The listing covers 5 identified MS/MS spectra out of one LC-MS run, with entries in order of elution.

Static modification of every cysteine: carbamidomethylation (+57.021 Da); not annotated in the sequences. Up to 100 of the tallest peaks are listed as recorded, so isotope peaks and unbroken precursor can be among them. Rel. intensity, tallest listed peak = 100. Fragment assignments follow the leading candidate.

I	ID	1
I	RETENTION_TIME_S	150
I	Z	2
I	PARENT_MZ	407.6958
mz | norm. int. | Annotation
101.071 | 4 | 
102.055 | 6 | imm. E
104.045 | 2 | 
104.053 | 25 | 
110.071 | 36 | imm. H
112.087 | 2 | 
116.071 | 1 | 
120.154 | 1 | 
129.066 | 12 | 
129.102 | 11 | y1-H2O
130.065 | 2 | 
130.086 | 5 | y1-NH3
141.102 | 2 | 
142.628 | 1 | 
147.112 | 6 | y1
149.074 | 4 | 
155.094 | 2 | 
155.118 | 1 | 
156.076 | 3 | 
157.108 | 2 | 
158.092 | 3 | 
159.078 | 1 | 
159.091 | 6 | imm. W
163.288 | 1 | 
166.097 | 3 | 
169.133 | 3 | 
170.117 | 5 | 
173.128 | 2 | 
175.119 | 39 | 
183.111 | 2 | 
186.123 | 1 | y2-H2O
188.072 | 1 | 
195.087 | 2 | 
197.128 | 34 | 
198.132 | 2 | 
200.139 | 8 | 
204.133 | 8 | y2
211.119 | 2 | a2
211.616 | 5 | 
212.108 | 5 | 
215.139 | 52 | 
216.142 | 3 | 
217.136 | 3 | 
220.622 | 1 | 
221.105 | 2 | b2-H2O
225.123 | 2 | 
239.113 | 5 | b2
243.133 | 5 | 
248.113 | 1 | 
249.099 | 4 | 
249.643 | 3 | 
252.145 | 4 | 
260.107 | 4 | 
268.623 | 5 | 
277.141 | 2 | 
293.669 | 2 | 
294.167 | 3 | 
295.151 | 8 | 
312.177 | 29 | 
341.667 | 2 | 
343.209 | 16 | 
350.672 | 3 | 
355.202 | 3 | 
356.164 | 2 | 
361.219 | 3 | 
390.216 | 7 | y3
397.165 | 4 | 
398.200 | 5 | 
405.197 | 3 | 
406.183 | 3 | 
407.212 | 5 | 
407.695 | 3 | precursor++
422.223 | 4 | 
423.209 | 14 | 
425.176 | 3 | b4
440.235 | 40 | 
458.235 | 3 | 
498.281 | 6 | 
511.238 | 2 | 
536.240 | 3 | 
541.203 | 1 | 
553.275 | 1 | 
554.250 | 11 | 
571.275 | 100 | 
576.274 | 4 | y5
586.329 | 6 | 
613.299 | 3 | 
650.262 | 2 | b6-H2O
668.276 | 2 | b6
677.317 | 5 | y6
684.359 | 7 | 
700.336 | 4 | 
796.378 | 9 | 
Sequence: HTGEWGK (prob. 0.90)
Chemical formula: C36H51N11O11
Mass error: +0.1 ppm
Measured neutral mass: 813.377 Da
Order not fixed by the main ion series: G3-E4

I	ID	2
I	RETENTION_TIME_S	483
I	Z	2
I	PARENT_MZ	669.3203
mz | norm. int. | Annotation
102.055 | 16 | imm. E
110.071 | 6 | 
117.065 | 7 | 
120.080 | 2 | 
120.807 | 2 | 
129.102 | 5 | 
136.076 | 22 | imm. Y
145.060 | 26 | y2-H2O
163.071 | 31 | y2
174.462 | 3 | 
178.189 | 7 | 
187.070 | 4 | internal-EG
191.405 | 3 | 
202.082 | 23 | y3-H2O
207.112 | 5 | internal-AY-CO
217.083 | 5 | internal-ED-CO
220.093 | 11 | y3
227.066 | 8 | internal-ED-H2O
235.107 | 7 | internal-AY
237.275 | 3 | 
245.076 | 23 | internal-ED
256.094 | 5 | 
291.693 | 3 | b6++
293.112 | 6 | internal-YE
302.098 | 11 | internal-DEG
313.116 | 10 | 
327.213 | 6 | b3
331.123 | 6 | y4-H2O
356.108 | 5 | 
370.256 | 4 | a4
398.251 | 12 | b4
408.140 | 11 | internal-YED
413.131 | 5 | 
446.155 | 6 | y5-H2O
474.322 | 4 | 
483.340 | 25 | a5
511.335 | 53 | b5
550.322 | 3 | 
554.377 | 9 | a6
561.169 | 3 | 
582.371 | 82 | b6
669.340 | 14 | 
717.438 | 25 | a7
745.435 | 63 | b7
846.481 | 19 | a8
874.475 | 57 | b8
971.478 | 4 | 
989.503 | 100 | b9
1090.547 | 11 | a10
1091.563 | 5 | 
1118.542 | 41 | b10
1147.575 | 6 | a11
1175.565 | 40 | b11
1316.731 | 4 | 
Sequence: RGIAIAYEDEGSG (prob. 0.99)
Chemical formula: C56H88N16O22
Mass error: +0.1 ppm
Measured neutral mass: 1336.626 Da
Order not fixed by the main ion series: R1-I3, S12-G13

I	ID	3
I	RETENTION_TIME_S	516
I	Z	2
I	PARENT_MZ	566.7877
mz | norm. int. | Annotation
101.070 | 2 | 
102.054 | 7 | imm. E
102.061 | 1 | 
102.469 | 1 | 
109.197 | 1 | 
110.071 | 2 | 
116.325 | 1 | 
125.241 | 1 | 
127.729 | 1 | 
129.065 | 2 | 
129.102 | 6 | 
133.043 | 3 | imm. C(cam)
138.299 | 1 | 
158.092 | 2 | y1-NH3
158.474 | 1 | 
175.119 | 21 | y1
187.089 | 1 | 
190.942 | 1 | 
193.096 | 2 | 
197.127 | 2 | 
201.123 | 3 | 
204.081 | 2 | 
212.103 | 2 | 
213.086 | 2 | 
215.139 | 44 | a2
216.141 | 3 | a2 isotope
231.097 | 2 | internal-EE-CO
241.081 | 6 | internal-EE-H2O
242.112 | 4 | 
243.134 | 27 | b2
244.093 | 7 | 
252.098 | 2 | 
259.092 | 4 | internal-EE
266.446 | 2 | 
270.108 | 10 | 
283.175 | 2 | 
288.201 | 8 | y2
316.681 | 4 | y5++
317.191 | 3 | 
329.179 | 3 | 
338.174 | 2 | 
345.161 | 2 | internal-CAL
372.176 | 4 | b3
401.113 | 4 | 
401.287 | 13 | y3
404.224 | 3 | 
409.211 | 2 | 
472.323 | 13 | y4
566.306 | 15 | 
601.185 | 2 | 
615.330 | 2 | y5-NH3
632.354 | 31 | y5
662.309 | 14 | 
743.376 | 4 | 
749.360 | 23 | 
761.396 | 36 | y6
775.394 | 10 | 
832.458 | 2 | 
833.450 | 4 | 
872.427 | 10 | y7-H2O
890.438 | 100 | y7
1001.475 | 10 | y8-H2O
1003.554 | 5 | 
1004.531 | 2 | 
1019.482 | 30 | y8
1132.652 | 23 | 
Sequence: LEEECALLR (prob. 0.99)
Chemical formula: C47H81N13O17S
Mass error: +1.3 ppm
Measured neutral mass: 1131.561 Da
Order not fixed by the main ion series: none

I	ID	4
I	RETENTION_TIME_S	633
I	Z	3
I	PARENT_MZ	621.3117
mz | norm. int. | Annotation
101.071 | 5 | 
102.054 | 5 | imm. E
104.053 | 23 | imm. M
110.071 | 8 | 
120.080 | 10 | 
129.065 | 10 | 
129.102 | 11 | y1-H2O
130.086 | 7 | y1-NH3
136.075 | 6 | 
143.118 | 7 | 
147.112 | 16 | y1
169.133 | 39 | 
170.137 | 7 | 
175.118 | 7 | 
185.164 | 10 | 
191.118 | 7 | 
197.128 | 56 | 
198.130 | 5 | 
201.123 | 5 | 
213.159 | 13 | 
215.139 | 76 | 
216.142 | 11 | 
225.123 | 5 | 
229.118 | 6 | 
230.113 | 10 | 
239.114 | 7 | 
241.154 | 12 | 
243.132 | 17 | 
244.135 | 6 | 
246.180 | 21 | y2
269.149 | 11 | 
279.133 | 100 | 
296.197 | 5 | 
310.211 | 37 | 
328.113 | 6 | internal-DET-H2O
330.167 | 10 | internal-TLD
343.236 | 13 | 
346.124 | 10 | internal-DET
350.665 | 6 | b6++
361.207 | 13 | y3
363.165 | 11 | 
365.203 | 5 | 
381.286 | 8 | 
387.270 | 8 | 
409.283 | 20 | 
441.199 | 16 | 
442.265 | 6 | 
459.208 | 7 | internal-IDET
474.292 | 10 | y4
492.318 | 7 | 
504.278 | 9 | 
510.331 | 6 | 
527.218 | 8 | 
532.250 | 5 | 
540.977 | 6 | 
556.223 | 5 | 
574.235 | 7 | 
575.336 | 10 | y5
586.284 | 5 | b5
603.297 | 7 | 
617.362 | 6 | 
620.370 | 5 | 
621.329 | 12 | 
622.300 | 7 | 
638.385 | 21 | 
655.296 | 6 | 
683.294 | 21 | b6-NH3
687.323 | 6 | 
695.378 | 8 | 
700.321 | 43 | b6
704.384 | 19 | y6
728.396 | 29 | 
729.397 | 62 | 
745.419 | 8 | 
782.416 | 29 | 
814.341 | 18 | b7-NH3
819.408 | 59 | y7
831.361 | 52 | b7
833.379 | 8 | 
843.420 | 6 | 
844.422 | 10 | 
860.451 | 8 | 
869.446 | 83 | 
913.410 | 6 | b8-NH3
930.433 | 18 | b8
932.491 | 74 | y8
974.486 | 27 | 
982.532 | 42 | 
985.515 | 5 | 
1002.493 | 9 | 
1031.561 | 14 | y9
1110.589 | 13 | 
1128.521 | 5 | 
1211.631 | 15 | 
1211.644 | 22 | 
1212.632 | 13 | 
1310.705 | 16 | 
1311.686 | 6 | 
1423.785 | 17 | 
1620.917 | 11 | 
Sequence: NKVDENMVIDETLDVK (prob. 0.99)
Chemical formula: C78H132N20O30S
Mass error: -0.3 ppm
Measured neutral mass: 1860.913 Da
Order not fixed by the main ion series: N1-E5
Likely also present: EIPVLVTQISSTNHPVK/3 at m/z 621.35, with b2 243.13, y3 343.24, y6 695.38, y7 782.42, y8 869.45, y9 982.53, y10 1110.59, y11 1211.63, y12 1310.71, y13 1423.79

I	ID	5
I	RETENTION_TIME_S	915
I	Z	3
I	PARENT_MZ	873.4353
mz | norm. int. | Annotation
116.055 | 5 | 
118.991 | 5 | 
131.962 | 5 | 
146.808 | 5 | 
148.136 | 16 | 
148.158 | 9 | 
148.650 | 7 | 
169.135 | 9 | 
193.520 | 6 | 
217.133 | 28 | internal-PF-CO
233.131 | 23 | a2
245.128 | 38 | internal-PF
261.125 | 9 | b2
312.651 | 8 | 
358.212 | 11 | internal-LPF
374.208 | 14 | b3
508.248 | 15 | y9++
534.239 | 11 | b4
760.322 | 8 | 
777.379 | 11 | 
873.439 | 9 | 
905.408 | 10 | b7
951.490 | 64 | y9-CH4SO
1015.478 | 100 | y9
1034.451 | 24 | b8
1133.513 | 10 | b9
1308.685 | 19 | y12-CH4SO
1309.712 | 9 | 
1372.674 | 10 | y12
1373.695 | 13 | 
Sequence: M[Oxidation]IICLEEEVLPFIPSASEHM[Oxidation]LK (prob. 0.90)
Chemical formula: C116H188N26O36S3
Mass error: -0.0 ppm
Measured neutral mass: 2617.284 Da
Order not fixed by the main ion series: M1-I2, L5-E7, P11-I13, P14-K22

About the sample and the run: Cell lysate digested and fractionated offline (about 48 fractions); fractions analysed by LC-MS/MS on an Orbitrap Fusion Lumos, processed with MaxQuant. Proteins were digested with trypsin. Data acquired on Orbitrap Fusion Lumos.